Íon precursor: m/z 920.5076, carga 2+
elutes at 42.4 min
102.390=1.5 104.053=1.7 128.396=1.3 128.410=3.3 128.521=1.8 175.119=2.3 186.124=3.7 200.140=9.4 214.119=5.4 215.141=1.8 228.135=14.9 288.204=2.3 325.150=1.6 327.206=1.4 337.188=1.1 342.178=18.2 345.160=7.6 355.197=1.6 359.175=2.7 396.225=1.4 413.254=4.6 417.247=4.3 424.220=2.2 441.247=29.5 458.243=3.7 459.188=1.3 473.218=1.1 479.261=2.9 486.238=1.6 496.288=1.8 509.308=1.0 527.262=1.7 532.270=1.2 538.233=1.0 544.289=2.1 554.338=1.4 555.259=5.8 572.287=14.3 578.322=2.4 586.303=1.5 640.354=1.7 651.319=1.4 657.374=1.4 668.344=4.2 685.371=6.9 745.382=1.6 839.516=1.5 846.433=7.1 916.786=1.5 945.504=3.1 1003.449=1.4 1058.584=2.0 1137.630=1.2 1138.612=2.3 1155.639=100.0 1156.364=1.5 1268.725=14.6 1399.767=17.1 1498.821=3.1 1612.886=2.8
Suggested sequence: NINVMIPLVTNVDEIR, probability 0.99
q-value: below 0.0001
Protein match: Phosphoenolpyruvate synthase (ppsA, Q6LY97)
Ions assigned: 104.053 -> imm. M, 175.119 -> y1, 186.124 -> internal NV-CO, 200.140 -> a2, 214.119 -> internal NV, 228.135 -> b2, 288.204 -> y2, 325.150 -> b3-NH3, 327.206 -> internal INV, 342.178 -> b3, 345.160 -> internal NVM, 413.254 -> a4, 417.247 -> y3, 424.220 -> b4-NH3, 441.247 -> b4, 458.243 -> internal INVM, 532.270 -> y4, 544.289 -> a5, 555.259 -> b5-NH3, 572.287 -> b5, 578.322 -> y10²⁺, 657.374 -> a6, 668.344 -> b6-NH3, 685.371 -> b6, 745.382 -> y6, 846.433 -> y7, 945.504 -> y8, 1058.584 -> y9, 1137.630 -> y10-H2O, 1138.612 -> y10-NH3, 1155.639 -> y10, 1268.725 -> y11, 1399.767 -> y12, 1498.821 -> y13, 1612.886 -> y14

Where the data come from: The study's record names Nitratidesulfovibrio vulgaris str. Hildenborough and Methanococcus maripaludis S2. Stationary-phase cells pelleted, washed, sonicated in Tris; 100 µg protein reduced, alkylated and trypsin-digested by protein aggregation capture; peptides analysed by EASY nanoLC1000 with Orbitrap Exploris 480 MS/MS, label-free. The sample: treatment: monoculture; material: whole cells; medium: CCMA medium, anaerobic, 37 °C; time: stationary phase. Digestion enzyme: trypsin. Peptides were fragmented with HCD and the spectra were recorded on Orbitrap Exploris 480.